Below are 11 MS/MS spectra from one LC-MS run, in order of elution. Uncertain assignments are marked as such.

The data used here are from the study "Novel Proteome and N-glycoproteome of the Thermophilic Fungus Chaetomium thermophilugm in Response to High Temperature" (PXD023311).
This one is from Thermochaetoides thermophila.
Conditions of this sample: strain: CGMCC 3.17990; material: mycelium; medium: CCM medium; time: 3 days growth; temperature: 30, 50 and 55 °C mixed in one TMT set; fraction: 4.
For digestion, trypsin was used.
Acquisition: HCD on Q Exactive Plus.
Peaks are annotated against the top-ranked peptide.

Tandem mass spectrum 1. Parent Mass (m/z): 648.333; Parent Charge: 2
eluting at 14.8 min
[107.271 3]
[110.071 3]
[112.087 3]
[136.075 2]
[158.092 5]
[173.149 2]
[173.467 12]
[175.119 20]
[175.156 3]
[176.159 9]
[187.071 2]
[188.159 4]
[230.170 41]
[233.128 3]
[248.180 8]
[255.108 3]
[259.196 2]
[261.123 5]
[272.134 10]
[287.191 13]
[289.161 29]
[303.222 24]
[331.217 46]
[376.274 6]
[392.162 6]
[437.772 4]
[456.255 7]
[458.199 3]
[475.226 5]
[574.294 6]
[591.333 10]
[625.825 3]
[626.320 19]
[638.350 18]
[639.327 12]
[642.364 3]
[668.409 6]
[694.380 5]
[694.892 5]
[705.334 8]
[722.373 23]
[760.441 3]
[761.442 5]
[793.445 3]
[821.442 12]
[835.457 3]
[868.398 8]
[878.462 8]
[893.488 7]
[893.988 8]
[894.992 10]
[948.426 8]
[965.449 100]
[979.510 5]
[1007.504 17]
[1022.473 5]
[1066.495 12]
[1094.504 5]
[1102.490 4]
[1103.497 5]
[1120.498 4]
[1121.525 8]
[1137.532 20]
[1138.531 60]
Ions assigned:
y1 175.119
y2 289.161
y4 475.226
y5 574.294
y6 705.334
y7 868.398
y8 965.449
b1 331.217
b3 591.333
b4 722.373
b5 821.442
b6 878.462
b7 1007.504
y1-NH3 158.092
y2-NH3 272.134
y4-NH3 458.199
y8-NH3 948.426
a1 303.222
a4 694.380
a5 793.445
a7 979.510
p-H2O++ 639.327
internal GE 187.071
internal PY-CO 233.128
internal PY 261.123
internal PYM 392.162
R-NH3 immonium 112.087
Y immonium 136.075
intact tag 230.170
Proposed sequence: (+229.16)-TPYMVGENR
Match confidence: 99%
Other possibilities: none

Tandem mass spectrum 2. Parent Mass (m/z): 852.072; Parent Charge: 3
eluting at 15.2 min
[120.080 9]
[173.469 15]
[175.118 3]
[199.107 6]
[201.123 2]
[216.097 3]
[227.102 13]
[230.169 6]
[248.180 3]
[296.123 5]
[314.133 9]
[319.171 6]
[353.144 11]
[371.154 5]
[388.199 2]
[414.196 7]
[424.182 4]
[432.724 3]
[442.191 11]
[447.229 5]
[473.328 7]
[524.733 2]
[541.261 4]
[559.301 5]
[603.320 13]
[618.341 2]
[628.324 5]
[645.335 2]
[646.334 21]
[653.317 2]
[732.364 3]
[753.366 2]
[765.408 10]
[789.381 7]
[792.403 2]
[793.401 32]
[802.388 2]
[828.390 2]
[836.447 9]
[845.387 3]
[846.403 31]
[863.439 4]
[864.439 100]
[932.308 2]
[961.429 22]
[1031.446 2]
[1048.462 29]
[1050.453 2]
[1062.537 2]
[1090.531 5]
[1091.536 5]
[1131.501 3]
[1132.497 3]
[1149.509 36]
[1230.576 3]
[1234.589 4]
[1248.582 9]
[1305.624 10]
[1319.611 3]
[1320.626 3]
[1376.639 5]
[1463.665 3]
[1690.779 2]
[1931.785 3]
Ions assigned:
y1 175.118
y3 319.171
y4 447.229
y6 603.320
y7 732.364
y8 789.381
y9 846.403
y10 961.429
y11 1048.462
y11++ 524.733
y12 1149.509
y13 1248.582
y14 1319.611
y15 1376.639
y16 1463.665
y18++ 845.387
b4 559.301
b5 646.334
b6 793.401
b7 864.439
b9 1090.531
b11 1234.589
b12 1305.624
y9-H2O 828.390
y12-H2O 1131.501
y13-H2O 1230.576
b5-H2O 628.324
b16-NH3 1690.779
a5 618.341
a6 765.408
a7 836.447
a9 1062.537
internal PE-CO 199.107
internal VT 201.123
internal SGA 216.097
internal PE 227.102
internal PES-H2O 296.123
internal PES 314.133
internal PESG 371.154
internal EGVQ 414.196
internal PESGA 442.191
internal PESGAV 541.261
F immonium 120.080
intact tag 230.169
b9 iso1 1091.536
y12-H2O iso1 1132.497
y14 iso1 1320.626
Proposed sequence: (+229.16)-GASNSFAPESGAVTSN(+0.98)GGEGVQGSR picked at isotope +1
Match confidence: 90%
Other possibilities: none

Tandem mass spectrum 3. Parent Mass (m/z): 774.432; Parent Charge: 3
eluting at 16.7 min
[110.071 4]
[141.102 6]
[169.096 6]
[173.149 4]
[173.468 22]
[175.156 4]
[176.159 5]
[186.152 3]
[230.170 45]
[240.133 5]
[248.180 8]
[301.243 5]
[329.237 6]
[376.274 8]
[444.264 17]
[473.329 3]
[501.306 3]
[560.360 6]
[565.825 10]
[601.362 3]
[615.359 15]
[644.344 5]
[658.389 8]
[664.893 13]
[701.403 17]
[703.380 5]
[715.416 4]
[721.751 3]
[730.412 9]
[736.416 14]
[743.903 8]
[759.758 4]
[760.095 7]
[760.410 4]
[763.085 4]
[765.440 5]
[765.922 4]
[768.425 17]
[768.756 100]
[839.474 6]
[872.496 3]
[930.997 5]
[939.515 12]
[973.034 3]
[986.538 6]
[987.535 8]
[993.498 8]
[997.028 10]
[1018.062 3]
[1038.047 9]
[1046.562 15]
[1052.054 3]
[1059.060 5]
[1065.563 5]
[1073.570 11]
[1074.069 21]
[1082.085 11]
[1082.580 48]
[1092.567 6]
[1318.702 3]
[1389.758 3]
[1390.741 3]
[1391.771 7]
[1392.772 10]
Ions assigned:
y6 993.498
y7 1092.567
y10++ 839.474
y12++ 939.515
y13++ 997.028
b1 329.237
b2 444.264
b4 644.344
b5++ 501.306
b6++ 565.825
b7++ 615.359
b8++ 664.893
b9++ 715.416
y12-NH3++ 930.997
a1 301.243
p-H2O+++ 768.425
p-NH3+++ 768.756
intact tag 230.170
Proposed sequence: (+229.16)-VDAEK(+229.16)EVVTK(+229.16)E(+57.02)ESN
Match confidence: 40%
Other possibilities: (+229.16)-VDAEK(+229.16)EVVTK(+229.16)EE(+57.02)SN - 35%; something unlisted - 25%

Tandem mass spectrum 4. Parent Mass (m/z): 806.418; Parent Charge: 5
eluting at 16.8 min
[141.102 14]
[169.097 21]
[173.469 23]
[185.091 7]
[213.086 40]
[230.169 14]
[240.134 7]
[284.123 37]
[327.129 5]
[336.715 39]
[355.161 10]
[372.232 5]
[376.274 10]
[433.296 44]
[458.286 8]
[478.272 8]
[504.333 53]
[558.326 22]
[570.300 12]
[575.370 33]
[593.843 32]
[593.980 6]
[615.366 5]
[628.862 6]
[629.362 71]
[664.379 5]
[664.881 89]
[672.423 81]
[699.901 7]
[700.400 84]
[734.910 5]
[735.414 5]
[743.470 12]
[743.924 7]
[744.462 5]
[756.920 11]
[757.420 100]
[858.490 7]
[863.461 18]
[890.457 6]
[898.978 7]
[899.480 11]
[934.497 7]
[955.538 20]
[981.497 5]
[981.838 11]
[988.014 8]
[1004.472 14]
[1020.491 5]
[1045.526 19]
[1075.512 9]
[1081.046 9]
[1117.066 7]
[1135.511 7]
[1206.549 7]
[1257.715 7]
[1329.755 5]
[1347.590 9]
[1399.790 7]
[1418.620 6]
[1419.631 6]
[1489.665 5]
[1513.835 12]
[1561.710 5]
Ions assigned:
y1 376.274
y2 433.296
y3 504.333
y4 575.370
y5 672.423
y5++ 336.715
y6++ 372.232
y7 858.490
y8 955.538
y8++ 478.272
y15++ 988.014
y16++ 1045.526
y17++ 1081.046
b4++ 458.286
b6++ 558.326
b7++ 593.843
b8 1257.715
b8++ 629.362
b9++ 664.881
b10 1399.790
b10++ 700.400
b11 1513.835
b11++ 757.420
b13++ 863.461
b14++ 898.978
b15++ 934.497
b23+++ 981.497
b14-NH3++ 890.457
internal AP-CO 141.102
internal AP 169.097
internal PD-CO 185.091
internal PD 213.086
internal APA 240.134
internal PDA 284.123
internal NPD 327.129
internal PDAA 355.161
internal K(+229.16)QE 615.366
intact tag 230.169
b14++ iso1 899.480
b23+++ iso1 981.838
Proposed sequence: (+229.16)-AK(+229.16)QEAEAAAANPDAAAN(+0.98)GTK(+229.16)DEEMPDAPAAGK(+229.16)
Match confidence: 90%
Other possibilities: none

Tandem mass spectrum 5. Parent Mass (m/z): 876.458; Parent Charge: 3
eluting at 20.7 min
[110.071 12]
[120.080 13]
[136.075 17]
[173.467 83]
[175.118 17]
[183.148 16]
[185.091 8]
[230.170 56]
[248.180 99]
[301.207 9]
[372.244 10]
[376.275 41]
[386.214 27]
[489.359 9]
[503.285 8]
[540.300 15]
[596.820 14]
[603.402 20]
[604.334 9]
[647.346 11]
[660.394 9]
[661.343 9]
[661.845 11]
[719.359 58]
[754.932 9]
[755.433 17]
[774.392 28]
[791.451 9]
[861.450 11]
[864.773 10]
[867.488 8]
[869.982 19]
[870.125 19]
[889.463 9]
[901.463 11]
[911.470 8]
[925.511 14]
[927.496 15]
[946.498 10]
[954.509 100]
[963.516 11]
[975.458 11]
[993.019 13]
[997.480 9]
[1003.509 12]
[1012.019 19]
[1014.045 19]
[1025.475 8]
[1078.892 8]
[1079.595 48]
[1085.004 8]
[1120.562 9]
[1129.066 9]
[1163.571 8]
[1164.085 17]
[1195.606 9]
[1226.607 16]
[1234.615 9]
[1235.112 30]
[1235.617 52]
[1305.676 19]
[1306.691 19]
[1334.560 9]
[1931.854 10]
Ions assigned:
y1 175.118
y9 925.511
y11 1079.595
y11++ 540.300
y13 1305.676
y18++ 954.509
y19++ 1012.019
y22++ 1163.571
b1 301.207
b2 372.244
b3 503.285
b4 604.334
b5 719.359
b7 889.463
b9++ 596.820
b10++ 661.343
b12++ 774.392
b17++ 993.019
y4-H2O 386.214
y19-NH3++ 1003.509
p-H2O+++ 870.125
H immonium 110.071
F immonium 120.080
intact tag 230.170
b10++ iso1 661.845
y13 iso1 1306.691
Proposed sequence: (+229.16)-AAMTN(+0.98)GIFREPEPGVIAHTAASR picked at isotope +1
Match confidence: 75%
Other possibilities: something unlisted - 25%

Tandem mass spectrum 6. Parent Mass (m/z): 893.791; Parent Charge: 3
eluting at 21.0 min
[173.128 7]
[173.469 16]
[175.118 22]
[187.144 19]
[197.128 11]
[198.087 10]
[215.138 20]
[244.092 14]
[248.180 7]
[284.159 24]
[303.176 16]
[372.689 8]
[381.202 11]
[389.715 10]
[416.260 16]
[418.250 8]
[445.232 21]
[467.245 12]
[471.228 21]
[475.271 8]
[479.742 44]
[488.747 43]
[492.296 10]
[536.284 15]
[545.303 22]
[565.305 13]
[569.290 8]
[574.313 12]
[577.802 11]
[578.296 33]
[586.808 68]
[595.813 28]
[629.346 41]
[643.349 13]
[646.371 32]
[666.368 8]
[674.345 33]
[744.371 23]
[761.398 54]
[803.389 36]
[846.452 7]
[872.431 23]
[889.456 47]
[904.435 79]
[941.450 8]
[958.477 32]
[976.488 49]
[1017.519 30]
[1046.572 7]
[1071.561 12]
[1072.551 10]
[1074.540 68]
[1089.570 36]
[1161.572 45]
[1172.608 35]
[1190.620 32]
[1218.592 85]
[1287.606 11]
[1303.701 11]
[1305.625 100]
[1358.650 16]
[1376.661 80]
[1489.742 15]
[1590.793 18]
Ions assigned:
y1 175.118
y15++ 872.431
b6 846.452
b8 1046.572
b10 1303.701
b10-H2O++ 643.349
Proposed sequence: (+229.16)-AFPEATSLTRAGFQFAFDTVDR picked at isotope +3
Match confidence: 40%
Other possibilities: something unlisted - 60%

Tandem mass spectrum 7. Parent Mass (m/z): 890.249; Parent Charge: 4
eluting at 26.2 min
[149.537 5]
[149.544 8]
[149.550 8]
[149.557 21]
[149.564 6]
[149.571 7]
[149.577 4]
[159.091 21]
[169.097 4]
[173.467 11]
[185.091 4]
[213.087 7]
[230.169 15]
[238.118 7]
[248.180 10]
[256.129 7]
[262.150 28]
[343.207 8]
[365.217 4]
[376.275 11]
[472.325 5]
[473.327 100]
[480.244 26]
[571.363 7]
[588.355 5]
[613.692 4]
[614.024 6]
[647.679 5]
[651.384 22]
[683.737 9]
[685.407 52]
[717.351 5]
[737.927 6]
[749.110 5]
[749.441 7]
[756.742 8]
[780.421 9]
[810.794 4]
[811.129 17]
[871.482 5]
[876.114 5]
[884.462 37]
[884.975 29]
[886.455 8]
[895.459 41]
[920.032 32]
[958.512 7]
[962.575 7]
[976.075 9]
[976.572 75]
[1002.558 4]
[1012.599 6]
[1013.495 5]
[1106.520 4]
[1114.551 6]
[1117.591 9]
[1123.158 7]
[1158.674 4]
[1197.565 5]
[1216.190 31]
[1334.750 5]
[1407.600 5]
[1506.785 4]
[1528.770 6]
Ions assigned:
y1 376.275
y2 473.327
y3 588.355
y4 685.407
y4++ 343.207
y5 871.482
y6 958.512
b5 1002.558
b6 1117.591
b7++ 737.927
b11++ 920.032
b11+++ 613.692
b12++ 976.572
b12+++ 651.384
b13+++ 683.737
b15++ 1123.158
b15+++ 749.110
b16++ 1158.674
b17++ 1216.190
b17+++ 811.129
b20-H2O++ 1334.750
internal PA 169.097
internal DP-CO 185.091
internal DP 213.087
internal PAS-H2O 238.118
internal PAS 256.129
internal PPVA 365.217
internal PPVAD 480.244
W immonium 159.091
intact tag 230.169
b11+++ iso1 614.024
b15+++ iso1 749.441
Proposed sequence: (+229.16)-ANDK(+229.16)DDK(+229.16)PPVALPPVADPASWPDPK(+229.16) picked at isotope +1
Match confidence: 99%
Other possibilities: none

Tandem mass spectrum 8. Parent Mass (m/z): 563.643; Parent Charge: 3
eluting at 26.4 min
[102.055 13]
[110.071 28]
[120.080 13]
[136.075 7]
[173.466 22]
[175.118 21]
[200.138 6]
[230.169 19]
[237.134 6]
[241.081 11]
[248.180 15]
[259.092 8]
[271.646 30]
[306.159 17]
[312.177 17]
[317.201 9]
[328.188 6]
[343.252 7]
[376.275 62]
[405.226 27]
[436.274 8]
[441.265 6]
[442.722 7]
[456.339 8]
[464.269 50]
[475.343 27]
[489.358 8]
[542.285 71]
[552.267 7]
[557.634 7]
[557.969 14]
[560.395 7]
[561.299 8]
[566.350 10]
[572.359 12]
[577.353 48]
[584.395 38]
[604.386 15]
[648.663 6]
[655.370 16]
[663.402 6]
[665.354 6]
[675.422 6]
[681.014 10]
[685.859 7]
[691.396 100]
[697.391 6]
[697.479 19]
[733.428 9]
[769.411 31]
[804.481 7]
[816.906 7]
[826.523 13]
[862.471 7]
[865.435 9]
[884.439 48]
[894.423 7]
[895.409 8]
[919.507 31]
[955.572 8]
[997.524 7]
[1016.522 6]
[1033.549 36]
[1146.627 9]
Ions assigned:
y1 175.118
y2 306.159
y3 405.226
y4 542.285
y4++ 271.646
y5 655.370
y5++ 328.188
y6 769.411
y7 884.439
y7++ 442.722
y8 997.524
b1 317.201
b2 464.269
b3 577.353
b4 691.396
b5 804.481
b6 919.507
b7 1033.549
b8 1146.627
b7-NH3 1016.522
a2 436.274
a4 663.402
p-NH3+++ 557.634
internal HV 237.134
H immonium 110.071
F immonium 120.080
intact tag 230.169
p-NH3+++ iso1 557.969
Proposed sequence: (+229.16)-SFLNIDNIHVMR picked at isotope +1
Match confidence: 99%
Other possibilities: none

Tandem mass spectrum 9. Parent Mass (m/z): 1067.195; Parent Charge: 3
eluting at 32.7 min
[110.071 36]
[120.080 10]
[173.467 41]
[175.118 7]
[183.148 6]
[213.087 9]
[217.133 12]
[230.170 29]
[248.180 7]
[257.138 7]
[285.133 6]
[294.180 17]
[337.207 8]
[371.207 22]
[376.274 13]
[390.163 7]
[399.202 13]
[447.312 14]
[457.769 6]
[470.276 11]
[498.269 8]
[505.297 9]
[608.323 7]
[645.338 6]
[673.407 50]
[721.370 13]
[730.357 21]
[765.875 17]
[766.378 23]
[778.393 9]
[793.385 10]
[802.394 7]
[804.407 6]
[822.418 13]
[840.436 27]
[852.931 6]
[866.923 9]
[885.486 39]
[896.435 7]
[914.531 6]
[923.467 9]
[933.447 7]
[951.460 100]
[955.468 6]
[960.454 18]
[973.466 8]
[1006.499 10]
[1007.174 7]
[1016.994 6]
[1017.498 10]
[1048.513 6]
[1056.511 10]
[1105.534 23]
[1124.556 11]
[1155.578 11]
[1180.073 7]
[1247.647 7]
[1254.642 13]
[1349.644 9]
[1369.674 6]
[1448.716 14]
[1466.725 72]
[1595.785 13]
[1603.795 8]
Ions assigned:
y1 175.118
y6 840.436
y7 955.468
y8 1056.511
y9 1155.578
y10 1254.642
y11 1369.674
y12 1466.725
y13 1603.795
y13++ 802.394
y19++ 1124.556
b3 505.297
b5 721.370
b6 822.418
b7 951.460
b8 1048.513
b9 1105.534
b11 1349.644
b12 1448.716
b13 1595.785
b14++ 866.923
b20++ 1180.073
y4-NH3++ 257.138
y13-H2O++ 793.385
b6-H2O 804.407
b7-H2O 933.447
a7 923.467
internal PD 213.087
internal FH 285.133
internal PGPF 399.202
internal PGPFV 498.269
internal PGPFVF 645.338
H immonium 110.071
F immonium 120.080
intact tag 230.170
Proposed sequence: (+229.16)-AGFSETEPGPFVFHPDVVTDYFVQQR picked at isotope +1
Match confidence: 99%
Other possibilities: none

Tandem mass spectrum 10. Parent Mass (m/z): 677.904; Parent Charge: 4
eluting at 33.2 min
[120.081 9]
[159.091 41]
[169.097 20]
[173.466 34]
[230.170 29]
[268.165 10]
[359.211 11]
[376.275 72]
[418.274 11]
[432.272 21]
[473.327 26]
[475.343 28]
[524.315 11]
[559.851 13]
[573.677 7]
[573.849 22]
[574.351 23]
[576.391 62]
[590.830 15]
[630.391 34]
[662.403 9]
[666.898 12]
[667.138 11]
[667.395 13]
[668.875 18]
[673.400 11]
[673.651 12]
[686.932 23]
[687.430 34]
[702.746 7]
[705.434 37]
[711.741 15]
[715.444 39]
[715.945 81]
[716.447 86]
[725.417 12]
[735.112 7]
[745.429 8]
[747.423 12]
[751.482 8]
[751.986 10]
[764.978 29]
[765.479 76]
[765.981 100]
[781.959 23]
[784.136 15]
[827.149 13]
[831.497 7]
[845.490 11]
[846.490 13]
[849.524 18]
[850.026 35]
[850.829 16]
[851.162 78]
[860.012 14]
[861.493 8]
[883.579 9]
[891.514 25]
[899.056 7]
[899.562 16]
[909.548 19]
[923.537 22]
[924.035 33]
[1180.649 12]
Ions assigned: nothing assigned
Proposed sequence: no reliable match

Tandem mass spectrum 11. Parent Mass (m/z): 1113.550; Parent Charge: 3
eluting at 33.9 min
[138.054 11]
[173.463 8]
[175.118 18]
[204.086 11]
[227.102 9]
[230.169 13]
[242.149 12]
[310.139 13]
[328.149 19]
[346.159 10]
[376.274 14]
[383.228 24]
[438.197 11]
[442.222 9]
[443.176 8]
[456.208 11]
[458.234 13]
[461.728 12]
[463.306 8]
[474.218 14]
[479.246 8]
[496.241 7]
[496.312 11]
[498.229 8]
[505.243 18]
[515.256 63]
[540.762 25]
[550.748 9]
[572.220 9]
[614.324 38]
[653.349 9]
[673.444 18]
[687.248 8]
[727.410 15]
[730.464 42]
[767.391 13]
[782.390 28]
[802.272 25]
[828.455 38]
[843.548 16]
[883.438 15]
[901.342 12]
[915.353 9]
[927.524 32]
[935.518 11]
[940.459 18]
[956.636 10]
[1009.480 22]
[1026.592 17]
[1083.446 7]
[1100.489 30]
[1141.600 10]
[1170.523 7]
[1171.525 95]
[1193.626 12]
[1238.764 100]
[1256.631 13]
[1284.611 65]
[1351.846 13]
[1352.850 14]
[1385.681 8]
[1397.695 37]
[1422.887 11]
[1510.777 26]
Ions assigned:
y1 175.118
y4 458.234
y5 515.256
y6 614.324
y7 727.410
y8 828.455
y9 927.524
y10 1026.592
y13 1385.681
b3 653.349
b4 782.390
b5 883.438
b6 940.459
b7 1100.489
b8 1171.525
b9 1284.611
b10 1397.695
b11 1510.777
y5-NH3 498.229
a2 496.312
internal PTDE 443.176
internal PTDEE 572.220
internal PTDEED 687.248
intact tag 230.169
Proposed sequence: (+229.16)-FFEETGC(+57.02)AIILPTDEEDDVVTIVGPADR picked at isotope +1
Match confidence: 99%
Other possibilities: none